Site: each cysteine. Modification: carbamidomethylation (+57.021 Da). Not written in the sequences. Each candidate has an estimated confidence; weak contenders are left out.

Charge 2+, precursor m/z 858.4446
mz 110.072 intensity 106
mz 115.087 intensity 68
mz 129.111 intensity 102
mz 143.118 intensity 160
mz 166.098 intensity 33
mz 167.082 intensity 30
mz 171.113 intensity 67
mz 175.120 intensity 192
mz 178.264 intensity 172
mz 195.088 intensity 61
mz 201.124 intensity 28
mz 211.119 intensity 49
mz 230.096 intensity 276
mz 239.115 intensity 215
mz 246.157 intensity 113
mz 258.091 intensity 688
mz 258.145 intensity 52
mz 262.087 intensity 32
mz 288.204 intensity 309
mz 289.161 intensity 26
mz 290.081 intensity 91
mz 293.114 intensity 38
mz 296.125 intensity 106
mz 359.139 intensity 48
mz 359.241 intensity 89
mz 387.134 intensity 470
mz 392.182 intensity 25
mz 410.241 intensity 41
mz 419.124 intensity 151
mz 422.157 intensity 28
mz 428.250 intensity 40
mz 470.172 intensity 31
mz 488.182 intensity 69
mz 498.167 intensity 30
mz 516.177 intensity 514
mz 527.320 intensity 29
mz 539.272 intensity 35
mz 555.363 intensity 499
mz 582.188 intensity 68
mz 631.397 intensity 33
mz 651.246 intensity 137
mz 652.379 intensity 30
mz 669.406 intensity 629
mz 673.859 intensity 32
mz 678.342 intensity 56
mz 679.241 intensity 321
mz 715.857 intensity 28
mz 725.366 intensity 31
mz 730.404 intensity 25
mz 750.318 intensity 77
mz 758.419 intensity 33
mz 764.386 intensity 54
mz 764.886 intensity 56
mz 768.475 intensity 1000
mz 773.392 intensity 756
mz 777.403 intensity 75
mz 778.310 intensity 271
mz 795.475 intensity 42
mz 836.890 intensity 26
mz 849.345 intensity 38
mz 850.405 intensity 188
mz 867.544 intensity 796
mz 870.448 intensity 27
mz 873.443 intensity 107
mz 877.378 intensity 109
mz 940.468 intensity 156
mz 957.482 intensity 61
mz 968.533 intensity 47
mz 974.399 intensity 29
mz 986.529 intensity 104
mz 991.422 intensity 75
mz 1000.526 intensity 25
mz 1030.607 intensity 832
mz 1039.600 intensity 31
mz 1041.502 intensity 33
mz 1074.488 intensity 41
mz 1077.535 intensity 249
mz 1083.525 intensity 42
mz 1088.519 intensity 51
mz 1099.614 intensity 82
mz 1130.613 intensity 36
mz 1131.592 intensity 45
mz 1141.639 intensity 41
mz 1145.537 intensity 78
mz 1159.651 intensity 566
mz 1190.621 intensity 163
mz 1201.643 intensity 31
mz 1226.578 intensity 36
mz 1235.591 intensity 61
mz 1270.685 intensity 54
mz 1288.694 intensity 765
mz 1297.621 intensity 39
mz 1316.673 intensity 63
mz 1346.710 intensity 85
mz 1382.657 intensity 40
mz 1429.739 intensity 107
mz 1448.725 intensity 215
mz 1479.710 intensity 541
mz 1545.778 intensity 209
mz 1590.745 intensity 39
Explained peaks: 143.118 is a(2); 171.113 is b(2); 175.120 is y(1); 230.096 is internal PC-CO; 246.157 is y(2); 258.091 is internal PC; 262.087 is internal CE-CO; 290.081 is internal CE; 293.114 is internal EY; 359.241 is y(3); 387.134 is internal PCE; 392.182 is internal EYV; 410.241 is internal VVNP; 419.124 is internal CEE; 422.157 is internal EEY; 516.177 is internal PCEE; 555.363 is y(5); 582.188 is internal CEEY; 652.379 is y(6)-NH3; 669.406 is y(6); 679.241 is internal PCEEY; 715.857 is y(12)-H2O++; 764.386 is y(13)-H2O++; 764.886 is y(13)-NH3++; 768.475 is y(7); 773.392 is y(13)++; 778.310 is internal PCEEYV; 849.345 is b(7); 867.544 is y(8); 1030.607 is y(9); 1141.639 is y(10)-H2O; 1159.651 is y(10); 1270.685 is y(11)-H2O; 1288.694 is y(11); 1448.725 is y(12); 1545.778 is y(13)
Peptide call: AVPCEEYVVNPVLAR
Assignment confidence: 99%
Mods: only the fixed ones | Monoisotopic mass: 1714.8712 Da | Error: +2.0 ppm | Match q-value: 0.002 | Protein's organism: Rhizobium etli

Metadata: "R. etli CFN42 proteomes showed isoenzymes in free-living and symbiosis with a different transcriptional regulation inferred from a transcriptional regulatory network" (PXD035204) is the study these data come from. Source organism: Rhizobium etli CFN 42. Cells lysed in urea/CHAPS, reduced, alkylated with IAA, ethanol-precipitated, lysines chemically acetylated, trypsin-digested, SDC removed; nano-LC-MS/MS on Orbitrap, MaxQuant label-free identification. Sample conditions: strain: CFN42; material: free-living cells; setting: free-living culture; time: 6 h growth; medium: minimal medium with ammonium chloride and succinate. The peptides result from digestion with trypsin. Instrument and fragmentation method: LTQ, HCD.